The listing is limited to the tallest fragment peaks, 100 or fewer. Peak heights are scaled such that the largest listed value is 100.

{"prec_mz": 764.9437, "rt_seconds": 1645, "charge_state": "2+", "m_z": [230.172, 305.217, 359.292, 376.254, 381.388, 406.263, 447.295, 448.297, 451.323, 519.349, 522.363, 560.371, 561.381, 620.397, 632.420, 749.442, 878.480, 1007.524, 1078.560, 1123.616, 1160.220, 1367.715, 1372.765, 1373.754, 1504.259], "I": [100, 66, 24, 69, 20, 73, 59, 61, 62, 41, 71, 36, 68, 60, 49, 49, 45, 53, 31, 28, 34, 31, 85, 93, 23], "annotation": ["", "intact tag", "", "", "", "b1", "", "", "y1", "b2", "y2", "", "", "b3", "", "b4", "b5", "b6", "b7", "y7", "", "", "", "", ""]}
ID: [+304.2071]-TLTEEEAK[+304.2071] (firm)
PTMs: a TMTpro tag on the N-terminus and a TMTpro tag on K8 | Elemental formula: C54[13C]14H115N11[15N]4O23 | Error: +5.7 ppm | Intensity explained: 43% | Backbone bonds with an ion: 7 of 7 | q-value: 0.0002 | Protein match: Protein furry homolog (Fry, E9Q8I9) | Position in protein: 541-548 | Taxon: Mus musculus | Neutral mass: 1527.873 Da

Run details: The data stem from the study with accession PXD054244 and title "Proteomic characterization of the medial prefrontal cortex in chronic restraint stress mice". Derived from Mus musculus. Experimental condition: material: medial prefrontal cortex. The digest was prepared with trypsin. The instrument in this experiment was Orbitrap Fusion Lumos.